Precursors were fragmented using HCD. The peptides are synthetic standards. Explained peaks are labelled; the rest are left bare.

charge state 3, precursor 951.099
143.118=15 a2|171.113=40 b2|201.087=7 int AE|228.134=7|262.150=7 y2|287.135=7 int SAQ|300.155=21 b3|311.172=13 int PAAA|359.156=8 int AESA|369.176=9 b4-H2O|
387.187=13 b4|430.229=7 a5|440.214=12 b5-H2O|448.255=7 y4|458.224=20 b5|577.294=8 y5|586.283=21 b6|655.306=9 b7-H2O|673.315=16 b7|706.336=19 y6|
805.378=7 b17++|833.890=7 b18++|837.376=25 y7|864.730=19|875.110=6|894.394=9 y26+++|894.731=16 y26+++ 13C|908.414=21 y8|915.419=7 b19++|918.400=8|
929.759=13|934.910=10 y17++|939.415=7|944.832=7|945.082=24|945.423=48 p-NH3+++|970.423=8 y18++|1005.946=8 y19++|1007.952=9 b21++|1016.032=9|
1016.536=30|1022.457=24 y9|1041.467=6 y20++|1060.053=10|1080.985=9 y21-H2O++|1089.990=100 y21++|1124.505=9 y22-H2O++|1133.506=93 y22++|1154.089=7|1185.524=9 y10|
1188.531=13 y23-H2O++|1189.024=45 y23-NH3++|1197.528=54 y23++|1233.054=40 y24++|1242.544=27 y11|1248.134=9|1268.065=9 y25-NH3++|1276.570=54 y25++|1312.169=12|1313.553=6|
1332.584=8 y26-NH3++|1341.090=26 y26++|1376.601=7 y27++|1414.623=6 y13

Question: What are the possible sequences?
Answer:
- VAESAQSPAAAHTTDTAGYNAMEESVSR [0.99]